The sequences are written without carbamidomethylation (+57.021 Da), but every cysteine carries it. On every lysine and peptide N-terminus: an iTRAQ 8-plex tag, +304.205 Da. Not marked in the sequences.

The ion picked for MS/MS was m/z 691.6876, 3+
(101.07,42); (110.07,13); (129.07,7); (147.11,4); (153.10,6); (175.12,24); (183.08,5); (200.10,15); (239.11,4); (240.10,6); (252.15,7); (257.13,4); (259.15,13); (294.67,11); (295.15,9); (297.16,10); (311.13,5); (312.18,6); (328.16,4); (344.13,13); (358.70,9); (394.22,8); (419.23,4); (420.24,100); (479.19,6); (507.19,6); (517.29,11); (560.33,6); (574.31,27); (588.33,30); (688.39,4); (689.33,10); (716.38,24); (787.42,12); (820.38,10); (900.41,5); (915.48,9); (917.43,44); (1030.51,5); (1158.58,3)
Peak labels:
m/z 175.12: y1
m/z 312.18: y2
m/z 574.31: y4
m/z 689.33: y5
m/z 820.38: y6
m/z 917.43: y7
m/z 1030.51: y8
m/z 1158.58: y9
m/z 420.24: b1
m/z 517.29: b2
m/z 588.33: b3
m/z 716.38: b4
m/z 787.42: b5
m/z 915.48: b6
m/z 295.15: y2-NH3
m/z 394.22: y3-NH3
m/z 900.41: y7-NH3
m/z 560.33: a3
m/z 688.39: a4
m/z 200.10: internal AQ
m/z 257.13: internal QQ
m/z 297.16: internal PAQ
m/z 328.16: internal QAQ
m/z 344.13: internal PMD
m/z 507.19: internal PMDY
m/z 101.07: Imm-Q
m/z 110.07: Imm-H
Sequences that fit:
  DPAQAQQLPMDYVHR 0.99
Mods: only the fixed ones | Chemical formula: C83[13C]7H141N26[15N]O27S | Theoretical neutral mass: 2072.0416 Da | Intensity explained: 84% | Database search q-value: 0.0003 | Residues whose order the peaks leave open: Y12-V13

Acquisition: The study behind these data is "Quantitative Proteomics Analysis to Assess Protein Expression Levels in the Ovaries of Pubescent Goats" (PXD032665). The sample originates from Capra hircus. Experimental condition: strain: Anhui white goat; material: ovary; itraq mix: prepubertal and pubertal ovaries. Peptides were generated by digestion with trypsin. Instrument = Q Exactive HF.